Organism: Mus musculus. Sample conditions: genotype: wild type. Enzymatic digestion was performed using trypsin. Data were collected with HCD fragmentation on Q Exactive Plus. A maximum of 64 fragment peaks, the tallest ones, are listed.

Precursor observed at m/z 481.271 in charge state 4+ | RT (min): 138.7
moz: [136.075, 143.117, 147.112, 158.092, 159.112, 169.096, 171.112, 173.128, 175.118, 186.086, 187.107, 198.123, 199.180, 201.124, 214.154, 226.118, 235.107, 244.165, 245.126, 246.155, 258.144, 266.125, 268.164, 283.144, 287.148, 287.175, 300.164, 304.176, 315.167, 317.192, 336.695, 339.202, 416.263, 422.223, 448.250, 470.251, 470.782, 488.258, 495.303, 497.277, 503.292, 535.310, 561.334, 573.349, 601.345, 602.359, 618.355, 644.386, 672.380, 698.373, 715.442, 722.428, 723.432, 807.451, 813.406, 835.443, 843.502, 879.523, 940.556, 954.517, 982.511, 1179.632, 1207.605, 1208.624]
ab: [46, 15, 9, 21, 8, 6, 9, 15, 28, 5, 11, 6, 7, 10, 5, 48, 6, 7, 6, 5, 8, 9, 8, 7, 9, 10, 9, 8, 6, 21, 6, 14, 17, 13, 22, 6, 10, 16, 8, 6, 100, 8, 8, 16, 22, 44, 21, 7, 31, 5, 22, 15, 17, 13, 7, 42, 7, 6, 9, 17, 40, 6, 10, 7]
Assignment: FRPSIAYFPQIVSVAAR (0.99)
PTMs: none
Monoisotopic mass: 1921.0574 Da
Share of listed intensity explained: 77%
Backbone bonds with an ion: 14 of 16
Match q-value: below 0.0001
Taxon: Mus musculus
Residues the ladder does not order: F1-R2, P3-S4
Matched peaks:
- immonium Y, 136.075
- int VA-CO, 143.117
- y1-NH3, 158.092
- int VS-CO, 159.112
- int VS-H2O, 169.096
- int VA, 171.112
- int SI-CO, 173.128
- y1, 175.118
- int VS, 187.107
- int PQ-CO, 198.123
- int SI, 201.124
- int PQ, 226.118
- int AY, 235.107
- int FP, 245.126
- y2, 246.155
- int SVA, 258.144
- b2-NH3, 287.148
- y3-NH3, 300.164
- b2, 304.176
- y3, 317.192
- b6++, 336.695
- int PQI, 339.202
- y4, 416.263
- b4-H2O, 470.251
- y9++, 470.782
- b4, 488.258
- y5, 503.292
- y10-H2O++, 535.310
- a5, 573.349
- b5, 601.345
- y6, 602.359
- a6, 644.386
- b6, 672.380
- y7, 715.442
- a7, 807.451
- b7, 835.443
- y8, 843.502
- y9, 940.556
- a8, 954.517
- b8, 982.511